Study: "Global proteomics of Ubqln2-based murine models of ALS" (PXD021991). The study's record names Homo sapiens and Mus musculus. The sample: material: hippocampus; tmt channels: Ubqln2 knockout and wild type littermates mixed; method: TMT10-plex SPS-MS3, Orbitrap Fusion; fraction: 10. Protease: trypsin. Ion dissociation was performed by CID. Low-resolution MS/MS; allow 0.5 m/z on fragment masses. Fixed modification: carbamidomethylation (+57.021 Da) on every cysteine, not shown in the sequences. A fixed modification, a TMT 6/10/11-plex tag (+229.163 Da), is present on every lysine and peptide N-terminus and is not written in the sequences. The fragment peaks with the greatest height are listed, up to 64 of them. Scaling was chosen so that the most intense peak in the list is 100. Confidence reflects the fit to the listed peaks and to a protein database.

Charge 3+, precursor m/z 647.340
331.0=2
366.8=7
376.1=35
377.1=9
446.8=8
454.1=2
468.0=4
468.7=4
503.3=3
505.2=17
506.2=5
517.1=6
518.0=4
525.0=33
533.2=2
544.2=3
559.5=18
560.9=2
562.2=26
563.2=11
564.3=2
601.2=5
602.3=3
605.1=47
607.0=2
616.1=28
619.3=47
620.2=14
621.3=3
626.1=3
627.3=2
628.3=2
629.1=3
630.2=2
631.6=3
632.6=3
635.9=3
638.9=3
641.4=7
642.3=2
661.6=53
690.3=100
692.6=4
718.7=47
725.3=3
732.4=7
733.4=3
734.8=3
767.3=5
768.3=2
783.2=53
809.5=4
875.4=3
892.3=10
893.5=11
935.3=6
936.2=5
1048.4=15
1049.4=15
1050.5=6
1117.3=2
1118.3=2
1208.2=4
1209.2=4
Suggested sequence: VDSCPFICLGGEK, probability 99%
Modifications: only the fixed ones
Molecular formula: C79[13C]8H140N18[15N]2O25S2
Share of listed intensity explained: 78%
Cleavages seen: 7 of 12
Neutral mass: 1938.998 Da
Residues the ladder does not order: V1-F6
Peaks accounted for:
mz,ion
376.1,y1
505.2,y2
562.2,y3
619.3,y4
732.4,y5
892.3,y6
446.8,y6(2+)
935.3,b6
1048.4,b7
525.0,b7(2+)
605.1,b8(2+)
661.6,b9(2+)
690.3,b10(2+)
718.7,b11(2+)
783.2,b12(2+)
544.2,y3-H2O
601.2,y4-H2O
616.1,y9-H2O(2+)
377.1,y1 isotope
506.2,y2 isotope
563.2,y3 isotope
620.2,y4 isotope
733.4,y5 isotope
936.2,b6 isotope